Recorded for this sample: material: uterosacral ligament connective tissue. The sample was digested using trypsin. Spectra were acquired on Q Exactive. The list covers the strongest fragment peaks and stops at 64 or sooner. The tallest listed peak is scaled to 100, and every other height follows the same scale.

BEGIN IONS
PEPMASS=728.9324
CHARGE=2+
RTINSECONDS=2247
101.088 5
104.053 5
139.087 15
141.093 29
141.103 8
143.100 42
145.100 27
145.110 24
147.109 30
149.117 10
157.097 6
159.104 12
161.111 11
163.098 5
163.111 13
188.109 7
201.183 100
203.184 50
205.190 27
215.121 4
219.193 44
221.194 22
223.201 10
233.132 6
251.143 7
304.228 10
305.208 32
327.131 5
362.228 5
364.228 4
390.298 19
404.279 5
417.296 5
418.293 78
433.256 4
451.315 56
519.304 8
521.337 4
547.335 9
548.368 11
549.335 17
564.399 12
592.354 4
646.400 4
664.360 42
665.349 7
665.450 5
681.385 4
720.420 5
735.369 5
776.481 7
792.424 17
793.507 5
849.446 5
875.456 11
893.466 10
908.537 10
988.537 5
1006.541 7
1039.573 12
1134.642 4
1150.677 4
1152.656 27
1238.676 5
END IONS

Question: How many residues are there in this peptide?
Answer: Length: 7 residues.

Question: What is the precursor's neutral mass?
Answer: It is 1455.850 Da, since (m/z − 1.00728) × 2 gives that value.

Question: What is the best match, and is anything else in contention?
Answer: [+304.2054]-IMDQTLK[+304.2054] (0.99)

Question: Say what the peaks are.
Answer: immonium M (104.053) | a1 (390.298) | b1 (418.293) | y1 (451.315) | a2 (521.337) | b2 (549.335) | y2 (564.399) | b3 (664.360) | y3 (665.450) | p-NH3++ (720.420) | y4-NH3 (776.481) | b4 (792.424) | y4 (793.507) | b5-H2O (875.456) | b5 (893.466) | y5 (908.537) | b6-H2O (988.537) | b6 (1006.541) | y6 (1039.573)

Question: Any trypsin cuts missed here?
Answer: Zero.